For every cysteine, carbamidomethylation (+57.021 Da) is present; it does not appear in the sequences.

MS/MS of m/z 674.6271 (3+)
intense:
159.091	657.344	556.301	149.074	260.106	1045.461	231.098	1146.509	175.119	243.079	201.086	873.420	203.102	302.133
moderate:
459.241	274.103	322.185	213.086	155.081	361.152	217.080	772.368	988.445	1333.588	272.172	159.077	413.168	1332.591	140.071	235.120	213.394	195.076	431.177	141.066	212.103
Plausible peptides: {"MQTEAEWTGDTDTPHFR": "almost certain"}
Modifications: none
Precursor error: +0.5 ppm
Share of listed intensity explained: 86%
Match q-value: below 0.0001
Measured neutral mass: 2020.859 Da
Marked peaks: {"159.09": "imm W", "657.34": "y5", "556.30": "y4", "260.11": "b2", "1045.46": "y9", "231.10": "int(TE)", "1146.51": "y10", "175.12": "y1", "243.08": "b2-NH3", "201.09": "int(EA)", "873.42": "y7", "203.10": "int(TE-CO)", "302.13": "int(TEA)", "459.24": "y3", "274.10": "int(TGD)", "322.19": "y2", "213.09": "int(TE-H2O)", "361.15": "b3", "217.08": "int(DT)", "772.37": "y6", "988.45": "y8", "1333.59": "y11 isotope", "159.08": "int(TG)", "1332.59": "y11", "235.12": "int(PH)", "431.18": "int(TEAE)", "141.07": "int(TG-H2O)"}

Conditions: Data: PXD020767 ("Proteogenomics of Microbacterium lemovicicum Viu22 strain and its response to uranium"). The sample analysed here came from Microbacterium sp. LEw-1055. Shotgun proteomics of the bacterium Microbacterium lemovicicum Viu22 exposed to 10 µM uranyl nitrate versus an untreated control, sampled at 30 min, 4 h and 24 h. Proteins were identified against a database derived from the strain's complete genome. Sample details: strain: Viu22. Protease for the digest: trypsin. Source instrument: Q Exactive HF.